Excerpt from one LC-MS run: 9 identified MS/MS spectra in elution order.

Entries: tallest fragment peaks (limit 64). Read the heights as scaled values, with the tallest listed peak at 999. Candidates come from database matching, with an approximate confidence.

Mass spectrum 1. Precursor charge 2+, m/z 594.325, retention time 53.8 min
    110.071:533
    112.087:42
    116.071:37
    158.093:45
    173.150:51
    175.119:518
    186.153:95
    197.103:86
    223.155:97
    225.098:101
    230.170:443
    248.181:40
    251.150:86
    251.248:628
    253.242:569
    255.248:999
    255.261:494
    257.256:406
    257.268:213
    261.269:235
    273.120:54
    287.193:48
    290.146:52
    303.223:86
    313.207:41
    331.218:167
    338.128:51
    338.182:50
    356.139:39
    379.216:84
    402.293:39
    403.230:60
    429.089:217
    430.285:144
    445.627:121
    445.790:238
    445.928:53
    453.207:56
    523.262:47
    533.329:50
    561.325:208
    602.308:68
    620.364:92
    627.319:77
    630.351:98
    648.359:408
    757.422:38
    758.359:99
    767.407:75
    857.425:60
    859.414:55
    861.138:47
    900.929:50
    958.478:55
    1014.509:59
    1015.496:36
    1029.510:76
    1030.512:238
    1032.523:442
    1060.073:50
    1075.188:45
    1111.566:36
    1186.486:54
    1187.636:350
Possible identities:
1. [TMT6plex]-TVMSHLDR (confidence 0.99)
Molecular formula: C47[13C]4H87N14[15N]O15S | Theoretical neutral mass: 1186.6331 Da | Matched intensity: 39% | Backbone bonds with an ion: 7 of 7 | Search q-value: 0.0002 | Stretches of unproven order: none
Interpreted peaks:
110.071	imm(H)
175.119	y1
230.170	tag ion
648.359	b4
1187.636	parent
561.325	b3
331.218	b1
430.285	b2
758.359	y6
630.351	b4-H2O
620.364	a4
303.223	a1
627.319	y5
767.407	b5-H2O
403.230	y3
857.425	y7
453.207	internal SHLD
273.120	y2-NH3
290.146	y2
338.128	internal MSH-H2O
338.182	internal SHL
533.329	a3
523.262	y4-NH3
158.093	y1-NH3
112.087	imm(R-NH3)
356.139	internal MSH
402.293	a2

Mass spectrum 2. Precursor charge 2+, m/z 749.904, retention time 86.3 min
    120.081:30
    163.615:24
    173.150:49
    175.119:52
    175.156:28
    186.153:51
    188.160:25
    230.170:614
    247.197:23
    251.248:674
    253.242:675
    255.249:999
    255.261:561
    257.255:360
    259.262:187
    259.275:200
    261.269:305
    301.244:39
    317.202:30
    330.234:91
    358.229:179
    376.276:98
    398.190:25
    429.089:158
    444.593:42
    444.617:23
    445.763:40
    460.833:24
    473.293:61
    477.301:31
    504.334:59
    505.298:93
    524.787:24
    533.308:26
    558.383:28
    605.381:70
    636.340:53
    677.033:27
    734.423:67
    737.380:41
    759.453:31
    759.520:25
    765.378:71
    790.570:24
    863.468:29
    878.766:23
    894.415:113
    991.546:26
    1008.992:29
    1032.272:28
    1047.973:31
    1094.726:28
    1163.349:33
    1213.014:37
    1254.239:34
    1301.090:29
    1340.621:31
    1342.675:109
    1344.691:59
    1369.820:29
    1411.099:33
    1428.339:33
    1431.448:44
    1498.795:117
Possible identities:
1. [TMT6plex]-QFMEETQK[TMT6plex] (confidence 0.90)
Molecular formula: C60[13C]8H109N13[15N]2O20S | Theoretical neutral mass: 1497.7903 Da | Matched intensity: 24% | Backbone bonds with an ion: 7 of 7 | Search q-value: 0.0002 | Stretches of unproven order: none
Interpreted peaks:
230.170	tag ion
358.229	b1
1498.795	parent
894.415	b5
376.276	y1
505.298	b2
330.234	a1
765.378	b4
605.381	y3
734.423	y4
504.334	y2
636.340	b3
737.380	a4
477.301	a2
120.081	imm(F)
863.468	y5

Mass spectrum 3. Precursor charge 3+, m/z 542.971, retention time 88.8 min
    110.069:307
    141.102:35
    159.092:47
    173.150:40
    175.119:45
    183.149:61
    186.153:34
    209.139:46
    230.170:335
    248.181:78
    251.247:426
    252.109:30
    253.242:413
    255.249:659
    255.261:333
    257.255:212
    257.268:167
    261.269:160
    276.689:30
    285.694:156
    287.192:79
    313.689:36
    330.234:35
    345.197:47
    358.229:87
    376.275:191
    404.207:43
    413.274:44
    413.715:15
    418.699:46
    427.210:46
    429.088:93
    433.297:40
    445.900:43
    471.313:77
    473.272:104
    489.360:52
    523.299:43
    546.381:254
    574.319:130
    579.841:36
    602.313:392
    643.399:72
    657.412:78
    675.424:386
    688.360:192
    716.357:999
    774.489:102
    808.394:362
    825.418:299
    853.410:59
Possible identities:
1. [TMT6plex]-GWENHVEGLK[TMT6plex] (confidence 0.99)
Molecular formula: C68[13C]8H117N17[15N]2O20 | Theoretical neutral mass: 1625.8931 Da | Matched intensity: 47% | Backbone bonds with an ion: 9 of 9 | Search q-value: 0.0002 | Stretches of unproven order: none
Interpreted peaks:
716.357	b4
602.313	b3
675.424	y4
230.170	tag ion
825.418	a5
546.381	y3
688.360	a4
376.275	y1
574.319	a3
473.272	b2
774.489	y5
287.192	b1
657.412	y4-H2O
853.410	b5
489.360	y2
159.092	imm(W)
427.210	b5++
418.699	b5-NH3++
252.109	internal NH

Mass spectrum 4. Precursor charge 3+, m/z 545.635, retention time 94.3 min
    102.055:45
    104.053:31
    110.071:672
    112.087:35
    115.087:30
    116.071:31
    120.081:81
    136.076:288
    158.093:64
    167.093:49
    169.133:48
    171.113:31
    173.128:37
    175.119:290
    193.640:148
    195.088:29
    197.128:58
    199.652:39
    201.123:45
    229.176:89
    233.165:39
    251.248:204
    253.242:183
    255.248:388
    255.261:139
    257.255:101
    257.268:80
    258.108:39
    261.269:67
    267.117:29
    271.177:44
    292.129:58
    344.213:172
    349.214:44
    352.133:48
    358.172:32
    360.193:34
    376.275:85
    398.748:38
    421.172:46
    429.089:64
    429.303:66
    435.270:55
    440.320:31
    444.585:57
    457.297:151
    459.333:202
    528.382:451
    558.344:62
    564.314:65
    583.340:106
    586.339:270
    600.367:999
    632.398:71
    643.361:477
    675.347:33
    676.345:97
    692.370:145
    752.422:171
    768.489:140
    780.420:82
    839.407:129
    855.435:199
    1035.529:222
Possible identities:
1. [TMT6plex]-RVDPVYMGLAER (confidence 0.99)
Molecular formula: C69[13C]4H120N19[15N]O20S | Theoretical neutral mass: 1633.8813 Da | Matched intensity: 32% | Backbone bonds with an ion: 6 of 11 | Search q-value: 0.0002 | Stretches of unproven order: V2-D3, M7-E11
Interpreted peaks:
600.367	b3
175.119	y1
136.076	imm(Y)
1035.529	y9
193.640	b1++
839.407	y7
583.340	b3-NH3
676.345	y6
158.093	y1-NH3
352.133	internal YMG
102.055	imm(E)
349.214	b4++
398.748	b5++
112.087	imm(R-NH3)
360.193	internal PVY
358.172	y3-NH3
104.053	imm(M)

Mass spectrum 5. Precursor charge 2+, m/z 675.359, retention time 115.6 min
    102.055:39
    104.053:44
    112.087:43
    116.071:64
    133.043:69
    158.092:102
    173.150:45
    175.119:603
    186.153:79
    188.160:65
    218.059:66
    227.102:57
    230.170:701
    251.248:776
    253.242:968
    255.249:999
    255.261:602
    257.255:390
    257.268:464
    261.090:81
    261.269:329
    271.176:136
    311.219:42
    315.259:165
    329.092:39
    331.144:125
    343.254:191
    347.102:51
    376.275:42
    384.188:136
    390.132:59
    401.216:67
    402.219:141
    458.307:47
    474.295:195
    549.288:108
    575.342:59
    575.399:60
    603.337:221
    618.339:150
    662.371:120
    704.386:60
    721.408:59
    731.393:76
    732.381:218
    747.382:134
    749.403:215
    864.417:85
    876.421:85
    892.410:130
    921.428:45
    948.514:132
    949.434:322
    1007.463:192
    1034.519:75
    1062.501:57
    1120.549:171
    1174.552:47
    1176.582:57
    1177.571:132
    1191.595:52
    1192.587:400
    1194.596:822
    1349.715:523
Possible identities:
1. [TMT6plex]-LMEEC[Carbamidomethyl]GLLR (confidence 0.99)
Molecular formula: C54[13C]4H101N14[15N]O17S2 | Theoretical neutral mass: 1348.7046 Da | Matched intensity: 37% | Backbone bonds with an ion: 7 of 8 | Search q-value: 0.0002 | Stretches of unproven order: none
Interpreted peaks:
230.170	tag ion
175.119	y1
1349.715	parent
949.434	b6
603.337	b3
732.381	b4
474.295	b2
1007.463	y8
343.254	b1
315.259	a1
618.339	y5
271.176	y2-NH3
747.382	y6
892.410	b5
331.144	internal C[Carbamidomethyl]GL
158.092	y1-NH3
876.421	y7
864.417	a5
133.043	imm(C(cam))
704.386	a4
575.342	a3
390.132	internal MEE
347.102	internal EC[Carbamidomethyl]G
458.307	y4
104.053	imm(M)
112.087	imm(R-NH3)
329.092	internal EC[Carbamidomethyl]G-H2O
102.055	imm(E)
Probable co-eluting peptide: [TMT6plex]-GDFLSISPER (2+, m/z 675.37): y3 401.216, b2 402.219, b3 549.288, b4 662.371, b5 749.403, y8 948.514

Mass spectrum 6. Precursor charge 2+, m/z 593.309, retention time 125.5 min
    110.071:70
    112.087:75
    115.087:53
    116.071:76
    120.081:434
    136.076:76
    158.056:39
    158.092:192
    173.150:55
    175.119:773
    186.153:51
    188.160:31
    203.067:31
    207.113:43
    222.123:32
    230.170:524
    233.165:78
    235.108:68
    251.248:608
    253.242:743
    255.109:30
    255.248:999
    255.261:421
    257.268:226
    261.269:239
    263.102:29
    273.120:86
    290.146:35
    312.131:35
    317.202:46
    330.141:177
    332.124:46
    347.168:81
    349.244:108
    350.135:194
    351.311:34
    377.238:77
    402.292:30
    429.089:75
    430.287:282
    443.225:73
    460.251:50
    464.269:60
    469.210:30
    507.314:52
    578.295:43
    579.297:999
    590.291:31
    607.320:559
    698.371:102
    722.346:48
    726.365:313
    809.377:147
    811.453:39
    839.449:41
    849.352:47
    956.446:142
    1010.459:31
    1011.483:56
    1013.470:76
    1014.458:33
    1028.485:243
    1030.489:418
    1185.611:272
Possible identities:
1. [TMT6plex]-FSDFLGDR (confidence 0.99)
Molecular formula: C51[13C]4H81N12[15N]O16 | Theoretical neutral mass: 1184.6029 Da | Matched intensity: 49% | Backbone bonds with an ion: 7 of 7 | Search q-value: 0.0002 | Stretches of unproven order: none
Interpreted peaks:
579.297	b3
175.119	y1
607.320	y5
230.170	tag ion
120.081	imm(F)
726.365	b4
1185.611	parent
350.135	internal SDF
158.092	y1-NH3
330.141	y3-NH3
809.377	y7
349.244	a1
698.371	a4
273.120	y2-NH3
347.168	y3
377.238	b1
112.087	imm(R-NH3)
443.225	y4-NH3
464.269	b2
460.251	y4
722.346	y6
332.124	internal SDF-H2O
839.449	b5
811.453	a5
290.146	y2
590.291	y5-NH3

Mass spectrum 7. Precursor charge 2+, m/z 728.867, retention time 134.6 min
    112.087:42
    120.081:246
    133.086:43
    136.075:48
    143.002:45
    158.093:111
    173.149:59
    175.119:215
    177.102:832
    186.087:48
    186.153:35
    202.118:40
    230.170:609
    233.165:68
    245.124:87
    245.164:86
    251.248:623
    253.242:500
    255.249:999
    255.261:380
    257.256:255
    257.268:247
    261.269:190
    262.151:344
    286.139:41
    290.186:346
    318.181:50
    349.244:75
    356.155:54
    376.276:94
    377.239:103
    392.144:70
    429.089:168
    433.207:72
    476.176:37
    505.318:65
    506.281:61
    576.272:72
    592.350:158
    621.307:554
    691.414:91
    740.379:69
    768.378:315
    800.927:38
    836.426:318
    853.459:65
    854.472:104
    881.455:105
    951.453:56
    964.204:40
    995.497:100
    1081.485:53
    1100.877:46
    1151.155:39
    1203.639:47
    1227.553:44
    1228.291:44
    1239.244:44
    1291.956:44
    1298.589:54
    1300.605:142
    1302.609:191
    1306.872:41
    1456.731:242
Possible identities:
1. [TMT6plex]-FEDFLNAESR (confidence 0.99)
Molecular formula: C62[13C]4H98N15[15N]O21 | Theoretical neutral mass: 1455.7197 Da | Matched intensity: 37% | Backbone bonds with an ion: 8 of 9 | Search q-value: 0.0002 | Stretches of unproven order: A7-E8
Interpreted peaks:
230.170	tag ion
621.307	b3
262.151	y2
836.426	y7
768.378	b4
120.081	imm(F)
1456.731	parent
175.119	y1
158.093	y1-NH3
881.455	b5
377.239	b1
995.497	b6
245.124	y2-NH3
349.244	a1
576.272	y5
392.144	internal EDF
740.379	a4
853.459	a5
506.281	b2
951.453	y8
112.087	imm(R-NH3)

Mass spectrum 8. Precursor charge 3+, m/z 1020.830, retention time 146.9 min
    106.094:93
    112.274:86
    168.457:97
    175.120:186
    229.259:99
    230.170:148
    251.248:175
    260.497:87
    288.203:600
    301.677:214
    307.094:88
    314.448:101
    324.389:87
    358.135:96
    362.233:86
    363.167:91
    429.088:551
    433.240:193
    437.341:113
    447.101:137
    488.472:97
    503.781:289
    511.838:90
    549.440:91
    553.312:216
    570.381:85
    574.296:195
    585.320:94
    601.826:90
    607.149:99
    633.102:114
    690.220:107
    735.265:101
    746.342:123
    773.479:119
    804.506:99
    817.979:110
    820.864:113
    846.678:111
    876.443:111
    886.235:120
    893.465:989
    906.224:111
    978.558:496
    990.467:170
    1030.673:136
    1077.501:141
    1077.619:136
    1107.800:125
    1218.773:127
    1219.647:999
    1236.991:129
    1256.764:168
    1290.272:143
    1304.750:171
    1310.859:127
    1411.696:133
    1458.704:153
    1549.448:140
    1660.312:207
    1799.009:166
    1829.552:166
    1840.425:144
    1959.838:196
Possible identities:
1. [TMT6plex]-RTDYQLVNINENYMSLMGDNGDIR (confidence 0.90)
Molecular formula: C126[13C]4H207N36[15N]O44S2 | Theoretical neutral mass: 3059.4644 Da | Matched intensity: 41% | Backbone bonds with an ion: 11 of 23 | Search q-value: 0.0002 | Stretches of unproven order: R1-D3, Y4-Q5, I9-M14, L16-M17, G18-D19, N20-D22
Interpreted peaks:
1219.647	b8
893.465	b5
288.203	y2
503.781	b6++
553.312	b7++
301.677	b3++
574.296	y5
175.120	y1
990.467	y9
230.170	tag ion
1077.501	y10
746.342	y7
876.443	b5-NH3
358.135	internal NEN
585.320	b3-NH3
601.826	b8-NH3++

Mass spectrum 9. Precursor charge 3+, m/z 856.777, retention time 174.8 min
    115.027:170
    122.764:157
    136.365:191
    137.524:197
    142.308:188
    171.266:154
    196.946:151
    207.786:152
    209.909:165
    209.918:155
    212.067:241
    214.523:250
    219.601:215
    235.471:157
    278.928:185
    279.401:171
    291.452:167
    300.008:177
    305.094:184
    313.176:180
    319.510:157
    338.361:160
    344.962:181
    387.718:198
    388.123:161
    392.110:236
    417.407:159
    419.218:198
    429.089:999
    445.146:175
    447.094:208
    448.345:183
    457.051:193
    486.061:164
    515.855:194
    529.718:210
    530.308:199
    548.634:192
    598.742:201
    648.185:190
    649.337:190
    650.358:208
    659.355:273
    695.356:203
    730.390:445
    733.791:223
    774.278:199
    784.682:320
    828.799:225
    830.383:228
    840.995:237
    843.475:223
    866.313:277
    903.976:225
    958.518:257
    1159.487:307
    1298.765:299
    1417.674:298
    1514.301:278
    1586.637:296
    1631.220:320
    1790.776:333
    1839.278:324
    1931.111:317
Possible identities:
1. [TMT6plex]-SVNEALNNLFITEEDYQALR (confidence 0.90)
Molecular formula: C110[13C]4H179N28[15N]O38 | Theoretical neutral mass: 2567.3070 Da | Matched intensity: 9% | Backbone bonds with an ion: 5 of 19 | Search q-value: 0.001 | Stretches of unproven order: S1-N3, N7-D15, Y16-R20
Interpreted peaks:
730.390	b5
659.355	b4
843.475	b6
650.358	y5
530.308	b3

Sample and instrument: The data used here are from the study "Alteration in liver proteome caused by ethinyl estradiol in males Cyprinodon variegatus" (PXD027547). The sample is from Cyprinodon variegatus. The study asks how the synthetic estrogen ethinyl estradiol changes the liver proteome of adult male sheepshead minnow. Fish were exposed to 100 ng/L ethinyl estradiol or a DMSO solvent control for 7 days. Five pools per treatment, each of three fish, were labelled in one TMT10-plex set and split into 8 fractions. Sample conditions: run type: fraction series; material: liver; sex: male; TMT mix: 5 ethinyl estradiol 100 ng/L pools and 5 solvent control (DMSO) pools; time: 7 days exposure. Proteolytic enzyme: trypsin. Data acquired on LTQ Orbitrap Elite.